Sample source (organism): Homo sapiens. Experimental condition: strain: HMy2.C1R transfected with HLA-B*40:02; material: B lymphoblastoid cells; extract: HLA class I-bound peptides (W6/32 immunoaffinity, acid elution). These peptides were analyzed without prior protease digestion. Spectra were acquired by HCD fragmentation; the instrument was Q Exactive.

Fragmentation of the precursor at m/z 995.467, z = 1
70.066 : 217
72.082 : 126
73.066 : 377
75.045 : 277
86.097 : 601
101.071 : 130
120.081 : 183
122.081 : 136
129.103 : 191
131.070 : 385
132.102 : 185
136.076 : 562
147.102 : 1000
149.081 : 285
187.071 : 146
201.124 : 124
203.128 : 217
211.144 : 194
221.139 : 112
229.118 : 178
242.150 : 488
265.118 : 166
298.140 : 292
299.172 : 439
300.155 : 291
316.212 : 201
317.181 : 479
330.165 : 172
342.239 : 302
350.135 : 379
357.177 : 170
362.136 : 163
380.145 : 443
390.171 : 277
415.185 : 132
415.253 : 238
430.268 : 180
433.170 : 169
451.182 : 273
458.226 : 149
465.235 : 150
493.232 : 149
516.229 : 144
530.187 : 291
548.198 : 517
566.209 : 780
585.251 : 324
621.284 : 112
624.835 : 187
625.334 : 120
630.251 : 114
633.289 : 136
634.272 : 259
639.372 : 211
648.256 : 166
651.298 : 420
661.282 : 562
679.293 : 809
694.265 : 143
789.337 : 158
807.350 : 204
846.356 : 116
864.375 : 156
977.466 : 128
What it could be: {"GEYTDIQGL": "99%"}
Modifications: none
Elemental formula: C43H66N10O17
Theoretical neutral mass: 994.4607 Da
Explained intensity: 50%
Cleavages seen: 7 of 8
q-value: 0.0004
From protein: MORN repeat-containing protein 2 (MORN2, Q502X0)
Order not shown by the fragments: G1-E2
What each peak is: immonium L/I (86.097), immonium Q (101.071), y1 (132.102), immonium Y (136.076), b2 (187.071), y3-H2O (299.172), y3 (317.181), internal TDI (330.165), b3 (350.135), internal DIQ (357.177), internal YTD-H2O (362.136), internal YTD (380.145), y4 (430.268), b4-H2O (433.170), b4 (451.182), internal TDIQ (458.226), internal YTDI (493.232), b5-H2O (548.198), b5 (566.209), a6 (651.298), b6-H2O (661.282), b6 (679.293), b7-H2O (789.337), b7 (807.350), b8-H2O (846.356), b8 (864.375), precursor-H2O (977.466)